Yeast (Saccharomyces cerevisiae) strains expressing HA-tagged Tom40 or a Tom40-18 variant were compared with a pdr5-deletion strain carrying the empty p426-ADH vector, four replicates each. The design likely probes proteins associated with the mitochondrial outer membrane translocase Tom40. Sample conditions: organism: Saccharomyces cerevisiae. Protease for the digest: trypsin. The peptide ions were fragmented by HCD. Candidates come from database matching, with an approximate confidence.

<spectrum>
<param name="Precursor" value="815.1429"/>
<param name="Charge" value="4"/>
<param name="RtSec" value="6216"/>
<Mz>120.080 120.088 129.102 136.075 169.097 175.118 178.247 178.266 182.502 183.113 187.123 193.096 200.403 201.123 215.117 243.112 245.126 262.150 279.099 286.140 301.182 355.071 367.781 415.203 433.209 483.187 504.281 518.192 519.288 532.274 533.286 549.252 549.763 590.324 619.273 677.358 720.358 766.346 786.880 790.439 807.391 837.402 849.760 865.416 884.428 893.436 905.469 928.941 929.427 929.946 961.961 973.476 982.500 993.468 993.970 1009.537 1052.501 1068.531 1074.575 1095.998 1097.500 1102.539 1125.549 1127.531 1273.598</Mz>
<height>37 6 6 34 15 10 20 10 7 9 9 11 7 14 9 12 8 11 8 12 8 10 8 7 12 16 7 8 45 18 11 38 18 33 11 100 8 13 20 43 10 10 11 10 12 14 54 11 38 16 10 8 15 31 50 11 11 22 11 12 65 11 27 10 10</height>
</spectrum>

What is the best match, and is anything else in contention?
SPTFVGDLTM(+15.99)AHEGIVGGAEFGYDISAGSISR 99%

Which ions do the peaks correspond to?
120.080 = F immonium; 136.075 = Y immonium; 175.118 = y1; 183.113 = int. IS-18; 201.123 = int. IS; 245.126 = y2-17; 262.150 = y2; 279.099 = int. YD; 286.140 = b3; 415.203 = b4-18; 433.209 = b4; 483.187 = int. FGYD; 504.281 = a5; 519.288 = y5; 532.274 = b5; 590.324 = y6; 677.358 = y7; 786.880 = b15^2; 790.439 = y8; 884.428 = b18-18^2; 893.436 = b18^2; 905.469 = y9; 928.941 = b19^2; 993.468 = b20^2; 993.970 = b20^2 13C; 1052.501 = y21-18^2; 1068.531 = y10; 1125.549 = y11; 1273.598 = b12

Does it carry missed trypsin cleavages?
No, none.

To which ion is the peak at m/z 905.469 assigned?
The identity of the m/z 905.469 peak is y9: the last 9 residues (DISAGSISR), charge 1+.